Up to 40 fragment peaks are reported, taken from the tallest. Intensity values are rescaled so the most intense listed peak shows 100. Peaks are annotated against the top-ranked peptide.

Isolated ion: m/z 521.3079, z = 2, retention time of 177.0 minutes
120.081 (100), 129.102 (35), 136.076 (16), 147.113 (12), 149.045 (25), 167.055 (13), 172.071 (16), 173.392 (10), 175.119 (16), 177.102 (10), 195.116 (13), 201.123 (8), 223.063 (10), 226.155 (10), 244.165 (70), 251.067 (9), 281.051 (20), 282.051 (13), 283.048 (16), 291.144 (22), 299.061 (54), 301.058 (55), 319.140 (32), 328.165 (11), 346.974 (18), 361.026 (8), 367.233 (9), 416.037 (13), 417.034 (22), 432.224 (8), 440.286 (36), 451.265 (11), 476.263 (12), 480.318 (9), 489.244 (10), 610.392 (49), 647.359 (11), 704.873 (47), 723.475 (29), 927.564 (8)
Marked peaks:
147.113 → y1
244.165 → y2
440.286 → y4
610.392 → y6
723.475 → y7
927.564 → y9
172.071 → b2
319.140 → b3
432.224 → b4
489.244 → b5
129.102 → y1-H2O
226.155 → y2-H2O
291.144 → a3
367.233 → internal-GIPV
120.081 → Imm-F
Top hit: (carb)-AGFLGIPVPK, 0.85
Mods: carbamylation on the N-terminus
Formula: C50H80N12O12
Calculated monoisotopic mass: 1040.6019 Da
Bonds covered: 8 of 9
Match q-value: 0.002
Observed mass: 1040.601 Da
Residues whose order the peaks leave open: P7-V8

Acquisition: Experimental condition: organism: human gut microbiota; material: fecal microbes (stool). enzyme=trypsin. Peptides were fragmented with HCD and the spectra were recorded on Orbitrap Fusion.